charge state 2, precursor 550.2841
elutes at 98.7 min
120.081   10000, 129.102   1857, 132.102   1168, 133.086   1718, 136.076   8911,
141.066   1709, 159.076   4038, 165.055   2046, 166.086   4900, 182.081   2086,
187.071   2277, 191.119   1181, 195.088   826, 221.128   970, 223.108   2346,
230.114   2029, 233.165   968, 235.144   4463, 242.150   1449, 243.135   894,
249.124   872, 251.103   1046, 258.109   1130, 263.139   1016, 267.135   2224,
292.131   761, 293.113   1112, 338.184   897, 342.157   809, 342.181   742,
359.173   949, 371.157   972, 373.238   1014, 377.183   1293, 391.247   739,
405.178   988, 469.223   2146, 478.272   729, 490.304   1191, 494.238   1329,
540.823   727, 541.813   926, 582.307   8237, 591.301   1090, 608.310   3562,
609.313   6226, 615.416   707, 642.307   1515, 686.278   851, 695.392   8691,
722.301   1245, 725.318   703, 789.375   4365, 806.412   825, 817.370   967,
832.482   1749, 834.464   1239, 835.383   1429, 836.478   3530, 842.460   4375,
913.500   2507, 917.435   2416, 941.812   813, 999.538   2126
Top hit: ADAFILMRY
Conf.: firm, 99%
Other possibilities: none close
Mods: none
Mass error: +0.4 ppm
Explained intensity: 43%
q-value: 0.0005
From protein: Ribonucleoside-diphosphate reductase large subunit (RRM1, P23921)
Protein positions: 509-517
Organism: Homo sapiens
Order taken from the database: A1-D2
Fragment assignments:
120.081   10000 = F immonium, 129.102   1857 = n/a, 132.102   1168 = n/a, 133.086   1718 = n/a, 136.076   8911 = Y immonium,
141.066   1709 = n/a, 159.076   4038 = a2, 165.055   2046 = n/a, 166.086   4900 = n/a, 182.081   2086 = y1,
187.071   2277 = b2, 191.119   1181 = n/a, 195.088   826 = n/a, 221.128   970 = n/a, 223.108   2346 = n/a,
230.114   2029 = a3, 233.165   968 = n/a, 235.144   4463 = n/a, 242.150   1449 = n/a, 243.135   894 = n/a,
249.124   872 = n/a, 251.103   1046 = n/a, 258.109   1130 = b3, 263.139   1016 = n/a, 267.135   2224 = n/a,
292.131   761 = n/a, 293.113   1112 = n/a, 338.184   897 = y2, 342.157   809 = n/a, 342.181   742 = n/a,
359.173   949 = n/a, 371.157   972 = n/a, 373.238   1014 = n/a, 377.183   1293 = a4, 391.247   739 = n/a,
405.178   988 = b4, 469.223   2146 = y3, 478.272   729 = n/a, 490.304   1191 = n/a, 494.238   1329 = n/a,
540.823   727 = n/a, 541.813   926 = n/a, 582.307   8237 = y4, 591.301   1090 = n/a, 608.310   3562 = n/a,
609.313   6226 = n/a, 615.416   707 = n/a, 642.307   1515 = n/a, 686.278   851 = n/a, 695.392   8691 = y5,
722.301   1245 = n/a, 725.318   703 = n/a, 789.375   4365 = n/a, 806.412   825 = n/a, 817.370   967 = n/a,
832.482   1749 = n/a, 834.464   1239 = n/a, 835.383   1429 = n/a, 836.478   3530 = n/a, 842.460   4375 = y6,
913.500   2507 = y7, 917.435   2416 = n/a, 941.812   813 = n/a, 999.538   2126 = n/a

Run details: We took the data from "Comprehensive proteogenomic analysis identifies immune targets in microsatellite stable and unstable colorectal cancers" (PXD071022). organism=Homo sapiens. The peptides under study were measured in the absence of a protease digestion step. Instrument for these spectra: Orbitrap Ascend.